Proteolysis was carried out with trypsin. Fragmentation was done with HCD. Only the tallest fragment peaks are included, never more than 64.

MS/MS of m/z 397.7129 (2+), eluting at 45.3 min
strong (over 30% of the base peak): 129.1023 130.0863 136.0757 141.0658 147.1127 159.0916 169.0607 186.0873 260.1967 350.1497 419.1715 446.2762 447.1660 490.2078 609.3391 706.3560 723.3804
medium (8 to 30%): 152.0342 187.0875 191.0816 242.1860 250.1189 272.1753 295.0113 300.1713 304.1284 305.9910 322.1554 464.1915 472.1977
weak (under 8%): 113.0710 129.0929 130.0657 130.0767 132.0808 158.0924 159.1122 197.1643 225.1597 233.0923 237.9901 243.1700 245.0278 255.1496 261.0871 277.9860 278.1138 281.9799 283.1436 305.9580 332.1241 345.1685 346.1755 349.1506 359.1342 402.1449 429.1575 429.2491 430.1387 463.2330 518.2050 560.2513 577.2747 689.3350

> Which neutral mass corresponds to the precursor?
Multiplying (m/z − 1.00728) by 2 gives a neutral mass of 793.411 Da.

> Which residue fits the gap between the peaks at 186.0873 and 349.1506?
Peak-to-peak difference 163.0633; matches tyrosine (Y), residue mass 163.0633.

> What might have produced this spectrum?
ANYWLK
Probability: 99%

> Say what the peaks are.
y1-H2O: 129.10
y1-NH3: 130.09
immonium Y: 136.08
y1: 147.11
a2: 158.09
immonium W: 159.09
b2-NH3: 169.06
b2: 186.09
y2-H2O: 242.19
y2-NH3: 243.17
internal NY-CO: 250.12
y2: 260.20
internal WL-CO: 272.18
internal NY: 278.11
internal WL: 300.17
internal YW-CO: 322.16
b3-NH3: 332.12
b3: 349.15
internal YW: 350.15
y3-NH3: 429.25
y3: 446.28
internal YWL: 463.23
internal NYW: 464.19
b4-NH3: 518.21
internal NYWL: 577.27
y4: 609.34
y5-NH3: 706.36
y5: 723.38